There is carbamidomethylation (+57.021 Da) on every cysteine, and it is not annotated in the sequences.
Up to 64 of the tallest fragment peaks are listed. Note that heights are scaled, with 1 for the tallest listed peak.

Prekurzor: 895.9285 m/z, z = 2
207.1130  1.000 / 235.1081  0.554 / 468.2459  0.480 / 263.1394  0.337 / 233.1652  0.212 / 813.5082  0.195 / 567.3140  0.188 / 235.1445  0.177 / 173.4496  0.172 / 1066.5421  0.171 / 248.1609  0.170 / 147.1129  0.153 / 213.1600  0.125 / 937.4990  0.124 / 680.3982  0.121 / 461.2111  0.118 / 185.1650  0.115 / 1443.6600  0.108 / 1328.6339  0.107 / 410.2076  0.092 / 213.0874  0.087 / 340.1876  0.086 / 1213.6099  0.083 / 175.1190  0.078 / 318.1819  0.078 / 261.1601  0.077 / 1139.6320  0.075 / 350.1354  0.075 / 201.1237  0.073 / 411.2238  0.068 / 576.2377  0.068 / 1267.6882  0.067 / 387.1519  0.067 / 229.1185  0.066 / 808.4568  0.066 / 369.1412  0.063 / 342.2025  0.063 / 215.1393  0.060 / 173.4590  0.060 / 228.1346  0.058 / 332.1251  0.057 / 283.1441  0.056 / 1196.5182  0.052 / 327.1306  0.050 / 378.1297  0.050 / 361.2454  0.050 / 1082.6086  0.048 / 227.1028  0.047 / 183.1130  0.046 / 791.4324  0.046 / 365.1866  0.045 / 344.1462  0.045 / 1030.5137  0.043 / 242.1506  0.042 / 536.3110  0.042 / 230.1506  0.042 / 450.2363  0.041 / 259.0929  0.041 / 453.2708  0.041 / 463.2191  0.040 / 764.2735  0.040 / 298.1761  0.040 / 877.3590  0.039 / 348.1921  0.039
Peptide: SFIDN[Deamidated]FEEQLVGYTK, confident, 99%
Chemical formula: C82H119N17O28 | Intensity explained: 63% | Bond coverage: 13 of 14 | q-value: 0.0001 | Protein: Trigger factor (tig, Q8R5Z2) | Location: 194-208 | Protein's organism: Fusobacterium nucleatum | Neutral mass: 1789.842 Da
Fragment ions: y1 (147.1129), internal LV-CO (185.1650), internal ID-CO (201.1237), a2 (207.1130), internal LV (213.1600), internal ID (229.1185), y2-H2O (230.1506), internal FI-CO (233.1652), b2 (235.1081), internal QL (242.1506), y2 (248.1609), internal EE (259.0929), internal FI (261.1601), internal IDN[Deamidated] (344.1462), b3 (348.1921), internal EEQ-H2O (369.1412), internal DN[Deamidated]F (378.1297), internal EEQ (387.1519), y3 (411.2238), y4-H2O (450.2363), b4 (463.2191), y4 (468.2459), y5 (567.3140), y6 (680.3982), y7-NH3 (791.4324), y7 (808.4568), y8 (937.4990), y9 (1066.5421), y10 (1213.6099), y11 (1328.6339), y12 (1443.6600)

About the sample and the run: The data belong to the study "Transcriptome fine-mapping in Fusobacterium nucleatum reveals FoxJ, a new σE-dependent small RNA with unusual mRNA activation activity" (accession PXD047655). Organism(s): Fusobacterium nucleatum subsp. nucleatum ATCC 23726. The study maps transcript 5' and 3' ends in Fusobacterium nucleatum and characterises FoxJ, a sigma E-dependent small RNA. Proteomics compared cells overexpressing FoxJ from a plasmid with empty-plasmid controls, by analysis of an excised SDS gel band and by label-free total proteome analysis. The digestion used trypsin. Fragmentation: HCD; instrument: Orbitrap Fusion.